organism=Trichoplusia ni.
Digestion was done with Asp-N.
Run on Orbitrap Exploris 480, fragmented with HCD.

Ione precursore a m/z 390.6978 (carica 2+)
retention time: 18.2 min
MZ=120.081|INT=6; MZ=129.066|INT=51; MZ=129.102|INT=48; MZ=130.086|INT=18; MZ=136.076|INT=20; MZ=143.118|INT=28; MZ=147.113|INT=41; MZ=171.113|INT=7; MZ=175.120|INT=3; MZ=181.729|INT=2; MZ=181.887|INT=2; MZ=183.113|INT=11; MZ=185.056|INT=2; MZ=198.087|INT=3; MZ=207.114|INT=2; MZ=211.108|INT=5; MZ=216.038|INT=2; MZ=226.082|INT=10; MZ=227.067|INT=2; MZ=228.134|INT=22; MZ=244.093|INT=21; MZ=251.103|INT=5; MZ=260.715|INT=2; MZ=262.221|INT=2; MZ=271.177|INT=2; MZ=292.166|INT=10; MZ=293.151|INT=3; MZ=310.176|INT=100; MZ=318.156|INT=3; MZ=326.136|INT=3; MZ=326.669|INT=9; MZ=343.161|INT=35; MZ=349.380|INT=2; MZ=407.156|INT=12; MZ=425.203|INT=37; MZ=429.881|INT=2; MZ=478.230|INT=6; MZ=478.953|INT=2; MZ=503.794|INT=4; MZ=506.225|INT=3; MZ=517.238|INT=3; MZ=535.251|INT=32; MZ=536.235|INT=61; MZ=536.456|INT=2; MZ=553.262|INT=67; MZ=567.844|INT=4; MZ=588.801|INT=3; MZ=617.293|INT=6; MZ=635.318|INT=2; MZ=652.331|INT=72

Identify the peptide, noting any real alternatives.
GAVQDYK
How sure: 0.99
Runners-up: none close

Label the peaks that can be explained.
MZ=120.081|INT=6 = none; MZ=129.066|INT=51 = b(2); MZ=129.102|INT=48 = y(1)-H2O; MZ=130.086|INT=18 = y(1)-NH3; MZ=136.076|INT=20 = imm. Y; MZ=143.118|INT=28 = internal AV-CO; MZ=147.113|INT=41 = y(1); MZ=171.113|INT=7 = internal AV; MZ=175.120|INT=3 = none; MZ=181.729|INT=2 = none; MZ=181.887|INT=2 = none; MZ=183.113|INT=11 = none; MZ=185.056|INT=2 = none; MZ=198.087|INT=3 = none; MZ=207.114|INT=2 = none; MZ=211.108|INT=5 = none; MZ=216.038|INT=2 = none; MZ=226.082|INT=10 = none; MZ=227.067|INT=2 = none; MZ=228.134|INT=22 = b(3); MZ=244.093|INT=21 = internal QD; MZ=251.103|INT=5 = none; MZ=260.715|INT=2 = none; MZ=262.221|INT=2 = none; MZ=271.177|INT=2 = none; MZ=292.166|INT=10 = y(2)-H2O; MZ=293.151|INT=3 = y(2)-NH3; MZ=310.176|INT=100 = y(2); MZ=318.156|INT=3 = y(5)-NH3^2+; MZ=326.136|INT=3 = none; MZ=326.669|INT=9 = y(5)^2+; MZ=343.161|INT=35 = internal VQD; MZ=349.380|INT=2 = none; MZ=407.156|INT=12 = internal QDY; MZ=425.203|INT=37 = y(3); MZ=429.881|INT=2 = none; MZ=478.230|INT=6 = none; MZ=478.953|INT=2 = none; MZ=503.794|INT=4 = none; MZ=506.225|INT=3 = internal VQDY; MZ=517.238|INT=3 = none; MZ=535.251|INT=32 = y(4)-H2O; MZ=536.235|INT=61 = y(4)-NH3; MZ=536.456|INT=2 = none; MZ=553.262|INT=67 = y(4); MZ=567.844|INT=4 = none; MZ=588.801|INT=3 = none; MZ=617.293|INT=6 = none; MZ=635.318|INT=2 = none; MZ=652.331|INT=72 = y(5)

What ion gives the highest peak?
You are looking at y(2) at m/z 310.176, which corresponds to the last 2 residues (YK), charge 1+.

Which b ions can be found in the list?
b2 and b3.

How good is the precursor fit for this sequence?
The computed m/z is 390.6980; the error is therefore -0.4 ppm.

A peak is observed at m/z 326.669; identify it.
What appears at m/z 326.669 is y(5)^2+, namely the last 5 residues (VQDYK), charge 2+.